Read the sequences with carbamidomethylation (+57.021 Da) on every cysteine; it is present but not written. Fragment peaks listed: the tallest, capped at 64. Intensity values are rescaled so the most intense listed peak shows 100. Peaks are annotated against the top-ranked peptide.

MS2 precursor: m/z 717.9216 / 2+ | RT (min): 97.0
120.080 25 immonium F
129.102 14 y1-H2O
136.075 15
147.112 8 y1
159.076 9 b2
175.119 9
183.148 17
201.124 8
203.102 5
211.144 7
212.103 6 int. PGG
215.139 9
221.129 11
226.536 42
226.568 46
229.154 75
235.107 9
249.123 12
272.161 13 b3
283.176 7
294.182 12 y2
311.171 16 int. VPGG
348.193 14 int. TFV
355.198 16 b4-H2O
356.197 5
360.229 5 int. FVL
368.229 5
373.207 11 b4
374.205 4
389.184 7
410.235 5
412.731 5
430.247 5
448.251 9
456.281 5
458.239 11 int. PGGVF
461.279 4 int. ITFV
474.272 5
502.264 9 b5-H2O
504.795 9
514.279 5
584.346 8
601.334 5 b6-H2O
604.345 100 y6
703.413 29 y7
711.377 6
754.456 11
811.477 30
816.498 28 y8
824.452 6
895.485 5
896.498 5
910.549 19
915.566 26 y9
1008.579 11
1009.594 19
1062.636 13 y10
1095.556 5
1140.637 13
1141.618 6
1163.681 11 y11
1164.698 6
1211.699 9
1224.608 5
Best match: TGITFVLVPGGVFK
P(correct): 99%
Mods: none
Chemical formula: C70H111N15O17
Calculated monoisotopic mass: 1433.8282 Da
Mass error: +0.3 ppm
Bonds covered: 9 of 13
Protein match: PDZ domain-containing protein (Ferpe_0387, H9UAI4)
Protein's organism: Fervidobacterium pennivorans
Neutral mass: 1433.829 Da
Order not fixed by the main ion series: T1-G2, P9-V12
Probably mixed in: LPSREQLLAMVVGGIQAPIR (3+, m/z 716.75): y1 at 175.119 | b2 at 211.144 | b6 at 711.377 | y7 at 754.456 | y8 at 811.477 | y9 at 910.549 | b9 at 1008.579 | y12 at 1211.699

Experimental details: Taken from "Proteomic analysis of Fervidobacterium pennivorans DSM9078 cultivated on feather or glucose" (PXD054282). The sample originates from Fervidobacterium pennivorans DSM 9078. Sample details: strain: DSM 9078; genome: CP003260. The digestion used trypsin. For these measurements the instrument was Orbitrap Exploris 480.